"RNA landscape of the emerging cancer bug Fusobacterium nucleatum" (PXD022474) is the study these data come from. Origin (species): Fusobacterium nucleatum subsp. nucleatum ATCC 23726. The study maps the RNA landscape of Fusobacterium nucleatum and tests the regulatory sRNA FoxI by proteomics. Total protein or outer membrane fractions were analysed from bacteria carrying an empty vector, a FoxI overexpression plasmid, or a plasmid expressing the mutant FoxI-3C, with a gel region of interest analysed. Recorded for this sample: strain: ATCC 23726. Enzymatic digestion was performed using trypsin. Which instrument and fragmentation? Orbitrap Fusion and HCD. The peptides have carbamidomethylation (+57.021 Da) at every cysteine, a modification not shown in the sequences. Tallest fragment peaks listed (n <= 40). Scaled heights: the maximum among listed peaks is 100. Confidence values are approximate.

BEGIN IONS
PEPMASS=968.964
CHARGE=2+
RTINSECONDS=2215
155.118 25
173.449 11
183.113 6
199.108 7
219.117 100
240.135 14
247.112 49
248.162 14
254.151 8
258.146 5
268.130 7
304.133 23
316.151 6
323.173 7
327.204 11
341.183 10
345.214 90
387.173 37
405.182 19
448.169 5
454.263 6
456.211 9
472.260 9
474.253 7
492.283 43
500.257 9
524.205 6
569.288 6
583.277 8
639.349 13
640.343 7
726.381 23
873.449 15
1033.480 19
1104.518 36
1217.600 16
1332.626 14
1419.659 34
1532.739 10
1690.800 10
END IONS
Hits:
  M(ox)VGTLSDIACFSFFPTK [99%]
PTMs: oxidation on M1
Theoretical neutral mass: 1935.9111 Da
Matched intensity: 85%
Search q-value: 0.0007
From protein: DegT/DnrJ/EryC1/StrS aminotransferase family protein (degT, D5RFH1)
Neutral mass: 1935.913 Da
Residues the ladder does not order: M1-V2, T16-K17
Annotation: 183.113 (b2-CH4SO), 199.108 (int PT), 219.117 (a2), 240.135 (b3-CH4SO), 247.112 (b2), 248.162 (y2), 258.146 (int VGT), 304.133 (b3), 316.151 (int LSD), 327.204 (y3-H2O), 341.183 (b4-CH4SO), 345.214 (y3), 387.173 (b4-H2O), 405.182 (b4), 454.263 (b5-CH4SO), 492.283 (y4), 500.257 (b5-H2O), 639.349 (y5), 726.381 (y6), 873.449 (y7), 1033.480 (y8), 1104.518 (y9), 1217.600 (y10), 1332.626 (y11), 1419.659 (y12), 1532.739 (y13), 1690.800 (y15)